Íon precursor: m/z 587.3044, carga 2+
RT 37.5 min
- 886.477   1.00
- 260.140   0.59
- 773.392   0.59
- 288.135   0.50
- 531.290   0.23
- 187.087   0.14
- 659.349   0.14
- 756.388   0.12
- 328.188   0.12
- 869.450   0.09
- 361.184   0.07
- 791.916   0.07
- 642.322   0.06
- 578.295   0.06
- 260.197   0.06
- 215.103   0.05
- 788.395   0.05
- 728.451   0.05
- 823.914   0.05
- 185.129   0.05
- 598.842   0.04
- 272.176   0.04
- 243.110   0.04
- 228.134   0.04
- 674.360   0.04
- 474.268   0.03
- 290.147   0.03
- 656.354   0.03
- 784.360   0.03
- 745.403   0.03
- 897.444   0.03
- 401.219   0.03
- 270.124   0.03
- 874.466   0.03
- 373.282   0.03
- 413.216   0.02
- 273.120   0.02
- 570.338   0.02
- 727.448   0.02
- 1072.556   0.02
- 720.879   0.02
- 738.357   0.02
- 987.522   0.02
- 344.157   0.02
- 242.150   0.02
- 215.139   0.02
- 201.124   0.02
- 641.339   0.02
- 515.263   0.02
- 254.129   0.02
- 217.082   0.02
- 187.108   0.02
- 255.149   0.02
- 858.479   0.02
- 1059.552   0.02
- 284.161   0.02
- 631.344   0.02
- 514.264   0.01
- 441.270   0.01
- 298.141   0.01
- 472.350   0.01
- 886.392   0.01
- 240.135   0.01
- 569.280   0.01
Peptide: TWLNQGLADR
P(correct): 99%
Intensity explained: 74% | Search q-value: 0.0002
Ions assigned:
- 886.477   1.00 "y_8"
- 260.140   0.59 "a_2"
- 773.392   0.59 "y_7"
- 288.135   0.50 "b_2"
- 531.290   0.23 "y_5"
- 187.087   0.14 "n/a"
- 659.349   0.14 "y_6"
- 756.388   0.12 "n/a"
- 328.188   0.12 "n/a"
- 869.450   0.09 "y_8-NH3"
- 361.184   0.07 "y_3"
- 791.916   0.07 "n/a"
- 642.322   0.06 "y_6-NH3"
- 578.295   0.06 "parent-H2O^2"
- 260.197   0.06 "n/a"
- 215.103   0.05 "n/a"
- 788.395   0.05 "n/a"
- 728.451   0.05 "n/a"
- 823.914   0.05 "n/a"
- 185.129   0.05 "internal LA"
- 598.842   0.04 "n/a"
- 272.176   0.04 "n/a"
- 243.110   0.04 "internal NQ"
- 228.134   0.04 "internal LN"
- 674.360   0.04 "n/a"
- 474.268   0.03 "y_4"
- 290.147   0.03 "y_2"
- 656.354   0.03 "n/a"
- 784.360   0.03 "n/a"
- 745.403   0.03 "n/a"
- 897.444   0.03 "n/a"
- 401.219   0.03 "b_3"
- 270.124   0.03 "b_2-H2O"
- 874.466   0.03 "n/a"
- 373.282   0.03 "n/a"
- 413.216   0.02 "internal LNQG"
- 273.120   0.02 "y_2-NH3"
- 570.338   0.02 "n/a"
- 727.448   0.02 "n/a"
- 1072.556   0.02 "y_9"
- 720.879   0.02 "n/a"
- 738.357   0.02 "n/a"
- 987.522   0.02 "n/a"
- 344.157   0.02 "y_3-NH3"
- 242.150   0.02 "internal GLA"
- 215.139   0.02 "n/a"
- 201.124   0.02 "n/a"
- 641.339   0.02 "y_6-H2O"
- 515.263   0.02 "b_4"
- 254.129   0.02 "n/a"
- 217.082   0.02 "n/a"
- 187.108   0.02 "n/a"
- 255.149   0.02 "n/a"
- 858.479   0.02 "n/a"
- 1059.552   0.02 "n/a"
- 284.161   0.02 "n/a"
- 631.344   0.02 "n/a"
- 514.264   0.01 "y_5-NH3"
- 441.270   0.01 "n/a"
- 298.141   0.01 "n/a"
- 472.350   0.01 "n/a"
- 886.392   0.01 "n/a"
- 240.135   0.01 "n/a"
- 569.280   0.01 "n/a"

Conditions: Species of origin: Chlorobaculum tepidum TLS. Conditions of this sample: material: extracellular sulfur globules; time: 40 hours post incubation. Protease for the digest: trypsin. The data were collected using HCD fragmentation.